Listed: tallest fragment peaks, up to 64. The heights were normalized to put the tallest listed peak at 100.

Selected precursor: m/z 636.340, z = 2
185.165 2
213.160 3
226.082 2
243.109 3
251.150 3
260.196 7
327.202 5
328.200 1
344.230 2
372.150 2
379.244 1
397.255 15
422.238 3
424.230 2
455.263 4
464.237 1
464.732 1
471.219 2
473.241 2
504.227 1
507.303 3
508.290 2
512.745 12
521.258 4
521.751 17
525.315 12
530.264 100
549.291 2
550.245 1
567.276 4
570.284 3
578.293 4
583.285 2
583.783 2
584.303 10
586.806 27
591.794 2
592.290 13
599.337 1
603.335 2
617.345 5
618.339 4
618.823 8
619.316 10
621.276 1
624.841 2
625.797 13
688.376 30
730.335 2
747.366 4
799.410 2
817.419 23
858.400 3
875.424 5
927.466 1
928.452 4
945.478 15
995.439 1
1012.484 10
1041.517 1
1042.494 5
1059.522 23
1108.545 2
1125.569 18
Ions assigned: y2 at 260.196 | y3 at 397.255 | y4 at 525.315 | y5 at 688.376 | y6 at 817.419 | y7 at 945.478 | y7^2+ at 473.241 | y8 at 1059.522 | y8^2+ at 530.264 | y9^2+ at 586.806 | b2 at 213.160 | b3 at 327.202 | b4 at 455.263 | b5 at 584.303 | b6 at 747.366 | b7 at 875.424 | b8 at 1012.484 | b9 at 1125.569 | y3-H2O at 379.244 | y4-H2O at 507.303 | y4-NH3 at 508.290 | y6-H2O at 799.410 | y7-H2O at 927.466 | y7-NH3 at 928.452 | y7-H2O^2+ at 464.237 | y7-NH3^2+ at 464.732 | y8-H2O at 1041.517 | y8-NH3 at 1042.494 | y8-H2O^2+ at 521.258 | y8-NH3^2+ at 521.751 | y9-NH3^2+ at 578.293 | b5-NH3 at 567.276 | b6-NH3 at 730.335 | b7-NH3 at 858.400 | b9-NH3 at 1108.545 | a2 at 185.165 | NQ internal at 243.109 | HL internal at 251.150 | NQE internal at 372.150
Candidate peptides:
1) VLNQEYQHLK (confidence 0.99)
PTMs: none
Elemental formula: C57H90N16O17
Theoretical neutral mass: 1270.6670 Da
Bonds covered: 9 of 9
Neutral mass: 1270.665 Da

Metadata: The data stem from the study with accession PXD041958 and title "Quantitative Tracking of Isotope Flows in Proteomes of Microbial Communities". Sample conditions: organism: acid mine drainage microbial community; material: biofilm; time: time point 0; setting: laboratory bioreactor, 40 °C, aerobic. Proteolytic enzyme: trypsin. Precursors were fragmented using CID; instrument: LTQ Orbitrap Velos.